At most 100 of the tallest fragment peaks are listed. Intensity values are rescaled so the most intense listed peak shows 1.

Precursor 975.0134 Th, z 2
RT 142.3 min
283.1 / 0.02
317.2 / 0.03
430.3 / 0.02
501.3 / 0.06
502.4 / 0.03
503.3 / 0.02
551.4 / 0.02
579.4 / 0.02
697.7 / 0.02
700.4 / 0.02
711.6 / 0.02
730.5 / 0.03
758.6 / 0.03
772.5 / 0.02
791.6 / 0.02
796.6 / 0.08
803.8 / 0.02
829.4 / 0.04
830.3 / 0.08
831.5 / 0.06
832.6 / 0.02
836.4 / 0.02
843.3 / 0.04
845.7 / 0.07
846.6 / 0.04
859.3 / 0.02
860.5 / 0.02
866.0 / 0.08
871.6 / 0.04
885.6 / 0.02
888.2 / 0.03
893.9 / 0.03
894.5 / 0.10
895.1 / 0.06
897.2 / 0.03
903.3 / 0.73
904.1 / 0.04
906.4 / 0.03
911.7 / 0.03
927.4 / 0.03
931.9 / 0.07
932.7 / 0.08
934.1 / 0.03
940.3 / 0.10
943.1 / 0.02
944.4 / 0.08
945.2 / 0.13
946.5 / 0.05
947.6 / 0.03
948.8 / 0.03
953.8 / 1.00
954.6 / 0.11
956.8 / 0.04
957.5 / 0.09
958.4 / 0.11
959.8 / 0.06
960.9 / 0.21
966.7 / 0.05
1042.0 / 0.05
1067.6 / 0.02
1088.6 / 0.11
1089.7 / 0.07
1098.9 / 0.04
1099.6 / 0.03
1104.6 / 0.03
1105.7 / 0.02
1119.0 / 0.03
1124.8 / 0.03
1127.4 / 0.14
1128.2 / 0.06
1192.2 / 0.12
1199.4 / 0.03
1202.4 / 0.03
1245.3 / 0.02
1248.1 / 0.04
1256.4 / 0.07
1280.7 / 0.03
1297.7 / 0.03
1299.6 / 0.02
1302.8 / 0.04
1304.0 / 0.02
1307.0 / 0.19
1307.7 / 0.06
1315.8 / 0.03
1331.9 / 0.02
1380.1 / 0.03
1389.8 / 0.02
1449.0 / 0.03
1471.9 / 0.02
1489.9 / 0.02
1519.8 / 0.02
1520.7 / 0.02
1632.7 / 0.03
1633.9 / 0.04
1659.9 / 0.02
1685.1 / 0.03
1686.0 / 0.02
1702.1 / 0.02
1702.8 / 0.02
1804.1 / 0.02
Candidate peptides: {"[+43.0058]-TPLYETLNESSAVALAVK": "40%", "anything else": "60%"}
Precursor neutral mass: 1948.012 Da
Fragment matches:
- 317.2: y3
- 430.3: y4
- 501.3: y5
- 730.5: b6-H2O
- 758.6: y8
- 843.3: b7-H2O
- 903.3: y17 2+
- 957.5: b8-H2O or y10-NH3
- 958.4: b8-NH3
- 1088.6: y11
- 1089.7: y11 isotope
- 1104.6: b9
- 1105.7: b9 isotope
- 1302.8: y13
- 1519.8: b14
- 1520.7: b14 isotope
- 1632.7: b15

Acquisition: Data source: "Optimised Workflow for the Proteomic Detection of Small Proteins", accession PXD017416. The sample was sourced from Bacillus subtilis subsp. subtilis str. 168. The sample: strain: 168 trp+; material: cells; extract: Lys-C digest; method: LTQ Orbitrap Elite, CID. Fragmentation method: CID. MS2 resolution: low (0.5 m/z tolerance).